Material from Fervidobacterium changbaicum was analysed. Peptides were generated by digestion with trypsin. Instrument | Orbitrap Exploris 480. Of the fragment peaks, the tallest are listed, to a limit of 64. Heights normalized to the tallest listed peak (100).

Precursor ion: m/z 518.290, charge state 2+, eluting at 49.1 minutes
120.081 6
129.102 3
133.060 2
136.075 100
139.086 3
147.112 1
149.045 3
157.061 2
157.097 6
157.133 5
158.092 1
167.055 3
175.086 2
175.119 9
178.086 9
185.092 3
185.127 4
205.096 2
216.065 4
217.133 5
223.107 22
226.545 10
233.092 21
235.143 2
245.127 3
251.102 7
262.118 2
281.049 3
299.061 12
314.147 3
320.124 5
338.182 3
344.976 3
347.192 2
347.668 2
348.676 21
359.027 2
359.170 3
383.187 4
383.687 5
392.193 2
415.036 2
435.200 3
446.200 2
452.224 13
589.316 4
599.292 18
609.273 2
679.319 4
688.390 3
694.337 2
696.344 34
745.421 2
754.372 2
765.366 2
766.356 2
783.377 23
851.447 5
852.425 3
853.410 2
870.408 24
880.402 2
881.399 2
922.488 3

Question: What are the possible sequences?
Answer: IAYVLEAEK
Assignment confidence: secure, 99%
Other contenders: none found

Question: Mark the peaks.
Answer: 136.075 is immonium Y | 157.133 is a2 | 851.447 is y7 | 185.127 is b2 | 589.316 is y5 | 129.102 is y1-H2O | 922.488 is y8 | 688.390 is y6 | 347.192 is y3 | 147.112 is y1